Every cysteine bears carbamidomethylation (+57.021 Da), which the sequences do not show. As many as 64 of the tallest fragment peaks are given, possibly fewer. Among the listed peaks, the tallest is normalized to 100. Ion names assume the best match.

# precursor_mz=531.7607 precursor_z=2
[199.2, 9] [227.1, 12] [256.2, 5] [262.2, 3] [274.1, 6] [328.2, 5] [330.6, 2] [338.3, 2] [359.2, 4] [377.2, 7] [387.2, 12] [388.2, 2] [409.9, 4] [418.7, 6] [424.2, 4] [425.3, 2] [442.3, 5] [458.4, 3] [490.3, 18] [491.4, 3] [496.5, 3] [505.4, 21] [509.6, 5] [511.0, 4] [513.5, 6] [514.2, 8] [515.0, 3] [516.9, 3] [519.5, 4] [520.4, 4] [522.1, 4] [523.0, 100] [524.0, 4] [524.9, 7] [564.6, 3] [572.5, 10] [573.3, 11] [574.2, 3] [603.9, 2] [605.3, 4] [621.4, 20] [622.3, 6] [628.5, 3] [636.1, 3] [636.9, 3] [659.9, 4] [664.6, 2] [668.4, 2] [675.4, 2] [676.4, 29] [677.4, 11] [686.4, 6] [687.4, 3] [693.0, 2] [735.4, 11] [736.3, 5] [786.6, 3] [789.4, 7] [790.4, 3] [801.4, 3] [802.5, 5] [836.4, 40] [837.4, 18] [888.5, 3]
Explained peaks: b3-18 256.2, y2 262.2, b3 274.1, y3 377.2, b4 387.2, b4 isotope 388.2, y4 490.3, y4 isotope 491.4, p-18^2 523.0, b5 573.3, b5 isotope 574.2, b6-18 668.4, y5 676.4, y5 isotope 677.4, b6 686.4, b6 isotope 687.4, y6 789.4, y6 isotope 790.4, b7 801.4, b8 888.5
Top hit: N[+0.9840]SALWLDSR
Reliability: very high
Mass error: -6.9 ppm
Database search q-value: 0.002
From protein: 38 kDa RNA-binding protein (RB38, Q6EMK7)
Organism: Chlamydomonas reinhardtii
Order not shown by the fragments: N1-A3

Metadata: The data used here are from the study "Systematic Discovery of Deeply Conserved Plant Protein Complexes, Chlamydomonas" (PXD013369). Source organism: Chlamydomonas reinhardtii. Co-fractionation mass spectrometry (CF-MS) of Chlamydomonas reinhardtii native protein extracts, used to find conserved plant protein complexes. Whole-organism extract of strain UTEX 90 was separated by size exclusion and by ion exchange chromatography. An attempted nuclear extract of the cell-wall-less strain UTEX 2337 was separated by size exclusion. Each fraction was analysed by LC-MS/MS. The digestion used trypsin. The fragment scans are low resolution (about ±0.5 m/z).